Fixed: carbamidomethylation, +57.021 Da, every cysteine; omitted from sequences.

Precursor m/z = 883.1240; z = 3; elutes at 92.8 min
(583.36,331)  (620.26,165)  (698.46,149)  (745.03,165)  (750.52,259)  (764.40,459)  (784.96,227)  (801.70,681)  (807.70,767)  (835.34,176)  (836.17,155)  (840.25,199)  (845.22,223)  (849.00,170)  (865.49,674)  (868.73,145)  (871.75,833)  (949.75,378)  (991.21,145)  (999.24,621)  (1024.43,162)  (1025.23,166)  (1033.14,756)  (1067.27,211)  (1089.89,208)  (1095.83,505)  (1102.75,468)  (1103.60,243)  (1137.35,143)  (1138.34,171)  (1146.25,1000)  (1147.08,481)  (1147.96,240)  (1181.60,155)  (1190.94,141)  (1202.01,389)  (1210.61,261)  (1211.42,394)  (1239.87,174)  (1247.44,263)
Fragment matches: 583.36 = y5, 698.46 = y6, 750.52 = b7, 784.96 = y14^2, 807.70 = y22^3, 835.34 = y15^2, 845.22 = y23^3, 865.49 = b8, 949.75 = y17^2, 999.24 = y18^2, 1033.14 = b19^2, 1067.27 = y19^2, 1089.89 = b20^2, 1095.83 = y20^2, 1102.75 = y10, 1103.60 = y10 iso1, 1146.25 = y21^2, 1181.60 = b22-18^2, 1190.94 = b22^2, 1210.61 = y22^2, 1239.87 = y11, 1247.44 = b23^2
Best match: NLETGK(+8.01)VDITSQNHGYAIDIDSLK(+8.01)
Probability: 0.99
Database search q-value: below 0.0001 | From protein: Carbamoyl phosphate synthase small chain (carA, P63729)

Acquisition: This one is from Staphylococcus aureus subsp. aureus str. Newman. Protein cleavage by trypsin. The experiment used CID for fragmentation. MS2 resolution: low (0.5 m/z tolerance).